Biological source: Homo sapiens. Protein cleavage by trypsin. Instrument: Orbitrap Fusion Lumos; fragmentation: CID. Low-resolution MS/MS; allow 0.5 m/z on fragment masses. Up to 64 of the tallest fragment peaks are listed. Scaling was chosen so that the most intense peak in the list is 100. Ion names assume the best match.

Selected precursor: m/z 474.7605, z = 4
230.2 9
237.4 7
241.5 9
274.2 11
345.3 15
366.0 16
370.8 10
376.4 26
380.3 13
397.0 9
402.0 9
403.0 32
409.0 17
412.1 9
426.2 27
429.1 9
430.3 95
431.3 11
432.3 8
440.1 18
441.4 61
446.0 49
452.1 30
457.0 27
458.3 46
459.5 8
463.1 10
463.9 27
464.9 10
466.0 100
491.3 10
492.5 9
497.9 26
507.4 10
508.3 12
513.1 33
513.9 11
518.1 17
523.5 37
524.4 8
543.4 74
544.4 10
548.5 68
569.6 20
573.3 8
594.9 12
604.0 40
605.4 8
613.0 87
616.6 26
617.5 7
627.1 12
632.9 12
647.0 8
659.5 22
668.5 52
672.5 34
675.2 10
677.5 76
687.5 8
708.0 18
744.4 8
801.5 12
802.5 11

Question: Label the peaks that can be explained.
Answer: 430.3 b2, 613.0 y10 2+, 677.5 y11 2+, 543.4 b3, 548.5 y9 2+, 441.4 y7 2+, 672.5 b4, 452.1 y11 3+ or b6 2+, 497.9 y8 2+, 708.0 b10 2+, 345.3 y3, 508.3 b7 2+, 801.5 b5, 274.2 y2, 431.3 b2 13C, 544.4 b3 13C, 744.4 y6

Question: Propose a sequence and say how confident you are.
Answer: {"(+229.16)-SLLEETLHFDHAVR": "99%"}

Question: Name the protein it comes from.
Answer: U3 small nucleolar ribonucleoprotein protein MPP10 (MPHOSPH10, O00566), residues 399 to 412.

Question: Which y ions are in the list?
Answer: y2, y3, y6, y7, y8, y9, y10 and y11.